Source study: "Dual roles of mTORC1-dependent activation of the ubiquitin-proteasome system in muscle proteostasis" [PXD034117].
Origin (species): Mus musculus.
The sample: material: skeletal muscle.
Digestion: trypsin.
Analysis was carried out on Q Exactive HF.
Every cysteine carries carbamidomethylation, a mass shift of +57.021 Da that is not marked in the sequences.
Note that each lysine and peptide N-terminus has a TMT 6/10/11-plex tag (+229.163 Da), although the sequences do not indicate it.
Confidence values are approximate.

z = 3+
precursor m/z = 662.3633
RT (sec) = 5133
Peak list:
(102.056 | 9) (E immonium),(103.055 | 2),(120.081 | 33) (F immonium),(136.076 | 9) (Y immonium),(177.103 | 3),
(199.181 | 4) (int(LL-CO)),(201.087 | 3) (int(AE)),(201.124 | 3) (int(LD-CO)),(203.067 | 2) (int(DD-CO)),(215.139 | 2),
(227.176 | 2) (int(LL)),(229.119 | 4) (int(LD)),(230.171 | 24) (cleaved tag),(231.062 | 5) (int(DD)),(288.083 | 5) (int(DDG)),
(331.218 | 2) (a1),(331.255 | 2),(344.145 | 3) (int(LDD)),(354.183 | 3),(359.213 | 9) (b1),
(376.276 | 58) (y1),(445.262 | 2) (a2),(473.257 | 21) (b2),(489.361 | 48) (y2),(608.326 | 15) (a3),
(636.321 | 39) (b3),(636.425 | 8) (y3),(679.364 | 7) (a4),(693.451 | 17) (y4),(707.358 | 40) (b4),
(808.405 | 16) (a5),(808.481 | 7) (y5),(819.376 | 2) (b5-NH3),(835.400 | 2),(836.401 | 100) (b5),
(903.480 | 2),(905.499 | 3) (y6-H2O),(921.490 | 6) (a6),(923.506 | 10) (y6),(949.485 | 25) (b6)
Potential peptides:
1. ENYAELLDDGFLK (99%)
Modified residues: only the fixed ones
Molecular formula: C85[13C]8H143N17[15N]2O28
Precursor mass error: +6.1 ppm
Matched intensity: 97%
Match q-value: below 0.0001
Protein: Collagen alpha-1(VI) chain (Col6a1, Q04857)
Protein's organism: Mus musculus
Order not shown by the fragments: none